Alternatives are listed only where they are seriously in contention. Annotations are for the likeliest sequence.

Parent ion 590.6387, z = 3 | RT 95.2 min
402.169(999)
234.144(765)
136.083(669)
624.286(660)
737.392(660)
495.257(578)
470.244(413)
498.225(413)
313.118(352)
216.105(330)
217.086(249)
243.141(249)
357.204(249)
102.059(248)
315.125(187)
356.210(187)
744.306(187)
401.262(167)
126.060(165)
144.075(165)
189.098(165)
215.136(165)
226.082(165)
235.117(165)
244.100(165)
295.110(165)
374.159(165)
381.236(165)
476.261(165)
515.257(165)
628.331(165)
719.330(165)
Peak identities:
234.144  y2
495.257  y4
624.286  y5
737.392  y6
217.086  b2
402.169  b4
515.257  b5
628.331  b6
313.118  b3-H2O
498.225  b5-NH3
Proposed peptides:
1. DTNAIIEYILENFSK (prob. 99%)
Elemental formula: C80H124N18O27
Precursor mass error: +3.4 ppm
Intensity explained: 51%
Bonds covered: 8 of 14
From protein: Uncharacterized protein HP_0396 (HP_0396, O25157)
Organism: Helicobacter pylori
Measured neutral mass: 1768.894 Da

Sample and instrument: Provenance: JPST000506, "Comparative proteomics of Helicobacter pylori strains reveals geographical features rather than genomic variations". Recorded for this sample: organism: Helicobacter pylori. The proteins had been digested by trypsin.